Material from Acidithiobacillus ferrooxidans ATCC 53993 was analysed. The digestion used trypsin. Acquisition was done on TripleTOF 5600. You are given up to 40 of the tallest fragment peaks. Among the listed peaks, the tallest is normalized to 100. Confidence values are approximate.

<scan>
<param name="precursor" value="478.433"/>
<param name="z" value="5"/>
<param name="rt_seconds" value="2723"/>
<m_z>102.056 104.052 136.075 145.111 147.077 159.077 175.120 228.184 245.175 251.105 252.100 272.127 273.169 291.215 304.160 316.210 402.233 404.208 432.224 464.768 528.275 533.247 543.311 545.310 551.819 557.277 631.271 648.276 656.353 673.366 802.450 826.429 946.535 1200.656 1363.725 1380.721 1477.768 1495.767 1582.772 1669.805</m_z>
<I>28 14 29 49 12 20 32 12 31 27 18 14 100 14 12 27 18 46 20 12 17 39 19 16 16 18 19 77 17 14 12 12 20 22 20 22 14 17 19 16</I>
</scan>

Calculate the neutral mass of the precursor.
Take the m/z, subtract 1.00728, multiply what remains by 5, and you get 2387.129 Da.

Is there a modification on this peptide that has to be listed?
Yes (an iTRAQ 4-plex tag on the N-terminus and an iTRAQ 4-plex tag on K13).

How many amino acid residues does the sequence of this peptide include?
Length: 17 residues.

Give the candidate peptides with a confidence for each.
  (itraq4)-QMEDASSDYDREK(itraq4)LQER - 0.99

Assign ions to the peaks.
Imm-E = 102.06; Imm-M = 104.05; Imm-Y = 136.08; cleaved tag = 145.11; int. AS = 159.08; y1 = 175.12; a1 = 245.18; b1 = 273.17; y2 = 304.16; b2 = 404.21; y3 = 432.22; y6-H2O²⁺ = 464.77; y11³⁺ = 528.28; b3 = 533.25; y7-NH3²⁺ = 543.31; y4 = 545.31; y7²⁺ = 551.82; y12³⁺ = 557.28; b4 = 648.28; y6 = 946.54; y8-NH3 = 1200.66; y9-NH3 = 1363.73; y9 = 1380.72; y10-H2O = 1477.77; y10 = 1495.77; y11 = 1582.77; y12 = 1669.81

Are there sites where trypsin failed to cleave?
2 skipped, after R11 and K13.

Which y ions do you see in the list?
y1, y2, y3, y4, y6, y7, y9, y10, y11 and y12.

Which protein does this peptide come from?
Chaperonin GroEL (groEL, B5EN19), residues 352 to 368.